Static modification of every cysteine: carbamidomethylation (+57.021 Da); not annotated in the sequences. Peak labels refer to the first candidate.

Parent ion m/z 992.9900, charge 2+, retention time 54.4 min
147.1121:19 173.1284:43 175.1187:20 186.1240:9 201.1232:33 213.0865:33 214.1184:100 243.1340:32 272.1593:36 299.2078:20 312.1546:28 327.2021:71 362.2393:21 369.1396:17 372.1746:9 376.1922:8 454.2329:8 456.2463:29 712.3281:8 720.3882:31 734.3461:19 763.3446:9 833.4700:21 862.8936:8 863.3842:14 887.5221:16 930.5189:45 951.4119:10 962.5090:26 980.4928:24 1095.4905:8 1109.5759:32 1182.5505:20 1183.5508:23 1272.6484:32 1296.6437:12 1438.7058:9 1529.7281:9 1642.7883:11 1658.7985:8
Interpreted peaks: 147.11 = y1+ | 186.12 = a2+ | 214.12 = b2+ | 243.13 = LE internal | 299.21 = a3+ | 327.20 = b3+ | 362.24 = y3+ | 372.17 = LEE internal | 456.25 = b4+ | 720.39 = y6+ | 833.47 = y7+ | 962.51 = y8+ | 1109.58 = y9+ | 1272.65 = y10+ | 1529.73 = y12+ | 1658.80 = y13+
Sequence: (carb)-GLLEEQYFELTQESKK
Confidence in the match: 90%
Molecular formula: C88H137N21O31
Calculated monoisotopic mass: 1983.9789 Da
Precursor error: -6.8 ppm
Intensity explained: 50%
Backbone bonds with an ion: 10 of 15
Organism: Homo sapiens
Residues whose order the peaks leave open: G1-L2, E5-Q6, T11-E13, S14-K15

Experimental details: The sample under study is from Homo sapiens. Peptides were generated by digestion with trypsin. Peptide fragmentation: HCD.